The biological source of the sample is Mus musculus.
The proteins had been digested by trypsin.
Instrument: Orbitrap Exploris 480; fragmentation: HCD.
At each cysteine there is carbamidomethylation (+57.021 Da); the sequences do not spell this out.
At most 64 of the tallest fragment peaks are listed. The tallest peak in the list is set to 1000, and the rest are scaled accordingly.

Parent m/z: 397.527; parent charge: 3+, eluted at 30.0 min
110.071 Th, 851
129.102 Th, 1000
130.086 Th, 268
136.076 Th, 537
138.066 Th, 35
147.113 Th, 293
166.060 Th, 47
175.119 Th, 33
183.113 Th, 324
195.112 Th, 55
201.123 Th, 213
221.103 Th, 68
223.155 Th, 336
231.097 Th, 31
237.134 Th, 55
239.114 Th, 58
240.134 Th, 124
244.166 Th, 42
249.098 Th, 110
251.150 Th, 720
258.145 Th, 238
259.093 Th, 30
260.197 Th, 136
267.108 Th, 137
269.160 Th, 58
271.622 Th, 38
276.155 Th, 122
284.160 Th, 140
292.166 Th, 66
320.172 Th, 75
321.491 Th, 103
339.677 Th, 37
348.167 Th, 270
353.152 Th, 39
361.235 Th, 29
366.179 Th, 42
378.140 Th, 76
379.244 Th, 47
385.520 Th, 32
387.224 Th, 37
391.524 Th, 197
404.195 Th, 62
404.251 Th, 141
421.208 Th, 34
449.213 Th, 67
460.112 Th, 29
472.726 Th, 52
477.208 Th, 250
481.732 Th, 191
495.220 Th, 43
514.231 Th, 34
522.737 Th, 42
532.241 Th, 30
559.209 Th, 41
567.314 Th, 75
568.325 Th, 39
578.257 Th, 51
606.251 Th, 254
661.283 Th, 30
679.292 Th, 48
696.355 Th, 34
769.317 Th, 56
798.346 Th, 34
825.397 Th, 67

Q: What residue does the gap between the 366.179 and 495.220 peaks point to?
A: The residue mass of glutamate (E) is 129.043, which matches the gap of 129.041.

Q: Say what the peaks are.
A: y1 147.113; y2 276.155; y3 404.251; y4 567.314; y4²⁺ 284.160; y5 696.355; y6 825.397; y7²⁺ 481.732; y7³⁺ 321.491; b3 366.179; b4 495.220; b8²⁺ 522.737; y1-H2O 129.102; y1-NH3 130.086; y2-H2O 258.145; y3-NH3 387.224; y5-H2O²⁺ 339.677; y6-H2O²⁺ 404.195; y7-H2O²⁺ 472.726; b3-H2O 348.167; b4-H2O 477.208; b5-H2O 606.251; b6-H2O 769.317; b7-H2O²⁺ 449.213; a2 201.123; prec-H2O³⁺ 391.524; int EE-CO 231.097; int VH 237.134; int HE-CO 239.114; int HE-H2O 249.098; int EE 259.093; int HE 267.108; int YK 292.166; int EYK 421.208; imm(H) 110.071; imm(Y) 136.076

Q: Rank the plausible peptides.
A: EVHEEYKEK 0.99